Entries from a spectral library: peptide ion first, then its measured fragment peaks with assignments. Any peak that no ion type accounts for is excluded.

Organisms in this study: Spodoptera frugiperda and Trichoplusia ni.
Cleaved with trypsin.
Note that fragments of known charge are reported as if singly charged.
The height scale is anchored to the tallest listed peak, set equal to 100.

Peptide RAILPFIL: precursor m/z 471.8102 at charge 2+
```text
mz 112.087 intens 1 = immonium R-NH3
mz 120.081 intens 31 = immonium F
mz 132.102 intens 16 = y_1
mz 217.133 intens 4 = internal PF-CO
mz 227.176 intens 1 = y_2-H2O
mz 227.660 intens 1 = b_4²⁺
mz 245.129 intens 6 = internal PF
mz 245.186 intens 9 = y_2
mz 341.229 intens 4 = b_3
mz 426.320 intens 5 = a_4
mz 437.288 intens 2 = b_4-NH3
mz 454.314 intens 52 = b_4
mz 551.366 intens 10 = b_5
mz 670.439 intens 86 = a_6
mz 681.412 intens 2 = b_6-NH3
mz 698.434 intens 100 = b_6
mz 783.524 intens 22 = a_7
mz 811.521 intens 7 = b_7
```
Match confidence: highly likely, 95%

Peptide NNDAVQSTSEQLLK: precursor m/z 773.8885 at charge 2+
```text
mz 129.102 intens 50 = y_1-H2O
mz 130.086 intens 31 = y_1-NH3
mz 143.118 intens 11 = internal AV-CO
mz 147.113 intens 55 = y_1
mz 171.113 intens 6 = internal AV
mz 187.072 intens 17 = internal DA
mz 199.071 intens 10 = internal SE-H2O
mz 201.100 intens 8 = a_2
mz 212.067 intens 49 = b_2-NH3
mz 216.098 intens 9 = internal QS
mz 217.082 intens 8 = internal SE
mz 228.135 intens 14 = internal VQ
mz 229.093 intens 92 = b_2
mz 230.077 intens 14 = internal ND
mz 240.098 intens 6 = internal EQ-H2O
mz 242.150 intens 42 = internal QL
mz 242.187 intens 5 = y_2-H2O
mz 258.108 intens 15 = internal EQ
mz 260.197 intens 30 = y_2
mz 286.139 intens 13 = internal DAV
mz 301.114 intens 26 = internal NDA
mz 327.094 intens 48 = b_3-NH3
mz 344.120 intens 100 = b_3
mz 373.282 intens 18 = y_3
mz 398.128 intens 41 = b_4-NH3
mz 415.157 intens 83 = b_4
mz 458.228 intens 10 = internal SEQL
mz 484.315 intens 11 = y_4-NH3
mz 486.231 intens 7 = a_5
mz 497.196 intens 10 = b_5-NH3
mz 501.340 intens 20 = y_4
mz 514.221 intens 8 = b_5
mz 630.382 intens 11 = y_5
mz 717.414 intens 23 = y_6
mz 818.464 intens 23 = y_7
mz 905.494 intens 69 = y_8
mz 1015.545 intens 16 = y_9-H2O
mz 1016.530 intens 61 = y_9-NH3
mz 1033.554 intens 66 = y_9
mz 1132.624 intens 39 = y_10
mz 1203.664 intens 16 = y_11
mz 1318.695 intens 7 = y_12
```
Match confidence: almost certain, 99%

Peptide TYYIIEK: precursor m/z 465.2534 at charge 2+
```text
mz 129.102 intens 25 = y_1-H2O
mz 130.086 intens 14 = y_1-NH3
mz 136.076 intens 49 = immonium Y
mz 147.113 intens 27 = y_1
mz 199.180 intens 4 = internal II-CO
mz 215.139 intens 9 = internal IE-CO
mz 227.175 intens 3 = internal II
mz 237.123 intens 100 = a_2
mz 243.134 intens 6 = internal IE
mz 249.160 intens 21 = internal YI-CO
mz 258.145 intens 21 = y_2-H2O
mz 265.118 intens 10 = b_2
mz 276.155 intens 17 = y_2
mz 277.155 intens 27 = internal YI
mz 299.139 intens 5 = internal YY-CO
mz 327.134 intens 7 = internal YY
mz 356.218 intens 1 = internal IIE
mz 371.230 intens 4 = y_3-H2O
mz 389.238 intens 25 = y_3
mz 428.182 intens 2 = b_3
mz 440.216 intens 3 = internal YYI
mz 502.324 intens 7 = y_4
mz 665.386 intens 15 = y_5
```
Match confidence: highly likely, 85%
Other possibilities: TYYLLEK | less likely, 15%

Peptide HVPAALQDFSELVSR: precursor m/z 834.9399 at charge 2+
```text
mz 110.072 intens 49 = immonium H
mz 120.081 intens 9 = immonium F
mz 141.102 intens 5 = internal PA-CO
mz 157.133 intens 2 = internal AL-CO
mz 158.092 intens 2 = y_1-NH3
mz 169.097 intens 7 = internal PA
mz 175.119 intens 11 = y_1
mz 185.129 intens 2 = internal AL
mz 197.129 intens 2 = internal VP
mz 207.113 intens 3 = internal FS-CO
mz 209.140 intens 97 = a_2
mz 215.139 intens 2 = internal EL-CO
mz 216.099 intens 1 = internal QD-CO
mz 235.106 intens 2 = internal FS
mz 237.135 intens 56 = b_2
mz 240.134 intens 12 = internal PAA
mz 242.150 intens 1 = internal LQ
mz 243.133 intens 2 = internal EL
mz 244.093 intens 1 = internal QD
mz 245.126 intens 2 = y_2-NH3
mz 262.152 intens 4 = y_2
mz 350.137 intens 2 = internal DFS
mz 353.218 intens 3 = internal PAAL
mz 361.221 intens 2 = y_3
mz 474.306 intens 3 = y_4
mz 481.277 intens 2 = internal PAALQ
mz 596.305 intens 2 = internal PAALQD
mz 690.378 intens 3 = y_6
mz 837.447 intens 15 = y_7
mz 952.477 intens 7 = y_8
mz 1062.517 intens 1 = y_9-H2O
mz 1080.531 intens 9 = y_9
mz 1193.619 intens 6 = y_10
mz 1264.654 intens 4 = y_11
mz 1335.697 intens 4 = y_12
mz 1432.744 intens 100 = y_13
```
Match confidence: almost certain, 99%